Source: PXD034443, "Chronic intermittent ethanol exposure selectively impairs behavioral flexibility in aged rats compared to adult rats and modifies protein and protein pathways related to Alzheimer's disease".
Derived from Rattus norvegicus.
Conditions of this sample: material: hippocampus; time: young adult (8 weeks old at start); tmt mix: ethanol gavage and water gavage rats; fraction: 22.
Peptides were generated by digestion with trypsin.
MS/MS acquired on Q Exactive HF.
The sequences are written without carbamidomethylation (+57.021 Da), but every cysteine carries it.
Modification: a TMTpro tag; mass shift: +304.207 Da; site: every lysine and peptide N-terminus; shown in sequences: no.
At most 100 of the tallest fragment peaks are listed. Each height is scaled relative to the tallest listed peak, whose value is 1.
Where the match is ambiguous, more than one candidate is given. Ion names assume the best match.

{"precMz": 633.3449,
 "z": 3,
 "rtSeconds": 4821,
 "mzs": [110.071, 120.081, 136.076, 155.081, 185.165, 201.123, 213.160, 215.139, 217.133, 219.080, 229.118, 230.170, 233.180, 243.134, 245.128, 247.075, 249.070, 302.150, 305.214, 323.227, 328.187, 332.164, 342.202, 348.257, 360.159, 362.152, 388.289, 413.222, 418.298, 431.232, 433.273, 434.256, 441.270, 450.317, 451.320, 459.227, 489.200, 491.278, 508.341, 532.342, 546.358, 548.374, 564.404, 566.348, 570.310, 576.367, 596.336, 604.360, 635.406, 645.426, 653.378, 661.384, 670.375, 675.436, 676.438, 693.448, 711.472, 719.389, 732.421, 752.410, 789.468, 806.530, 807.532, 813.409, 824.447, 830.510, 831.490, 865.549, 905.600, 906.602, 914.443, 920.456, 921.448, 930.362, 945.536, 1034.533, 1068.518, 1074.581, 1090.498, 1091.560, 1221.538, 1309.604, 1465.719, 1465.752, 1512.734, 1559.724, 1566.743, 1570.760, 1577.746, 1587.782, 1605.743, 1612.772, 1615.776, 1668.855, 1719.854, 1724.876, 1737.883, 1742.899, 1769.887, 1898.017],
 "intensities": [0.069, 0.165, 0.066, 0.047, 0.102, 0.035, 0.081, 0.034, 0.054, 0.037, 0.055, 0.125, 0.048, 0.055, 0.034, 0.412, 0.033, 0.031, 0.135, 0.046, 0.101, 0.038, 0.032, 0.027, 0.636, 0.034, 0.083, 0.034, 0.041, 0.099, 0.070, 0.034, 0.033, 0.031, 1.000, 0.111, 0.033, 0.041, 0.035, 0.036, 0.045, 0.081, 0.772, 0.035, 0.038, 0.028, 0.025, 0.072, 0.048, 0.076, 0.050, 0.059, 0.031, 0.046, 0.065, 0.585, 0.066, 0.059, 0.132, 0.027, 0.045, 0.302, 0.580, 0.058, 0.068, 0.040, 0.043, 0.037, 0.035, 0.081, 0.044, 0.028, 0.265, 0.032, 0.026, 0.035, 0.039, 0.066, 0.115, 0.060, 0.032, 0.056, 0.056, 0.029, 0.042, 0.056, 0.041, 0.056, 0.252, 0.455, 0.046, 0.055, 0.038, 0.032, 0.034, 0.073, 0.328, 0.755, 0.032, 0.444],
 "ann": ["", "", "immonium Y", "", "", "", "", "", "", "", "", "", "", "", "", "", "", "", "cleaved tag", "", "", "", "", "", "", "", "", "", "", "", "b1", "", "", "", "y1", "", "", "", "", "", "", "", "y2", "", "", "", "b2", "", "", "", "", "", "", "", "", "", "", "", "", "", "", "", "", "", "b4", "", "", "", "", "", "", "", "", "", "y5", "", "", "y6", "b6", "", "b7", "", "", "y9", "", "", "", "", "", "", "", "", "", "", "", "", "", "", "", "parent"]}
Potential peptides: {"QYLDEDMLLK with a sodium ion in place of a proton (+21.982 Da) (unlocalised)": 0.90}
Protein: Secretogranin-2 (Scg2, P10362) | Residues: 585-594 | Neutral mass: 1897.013 Da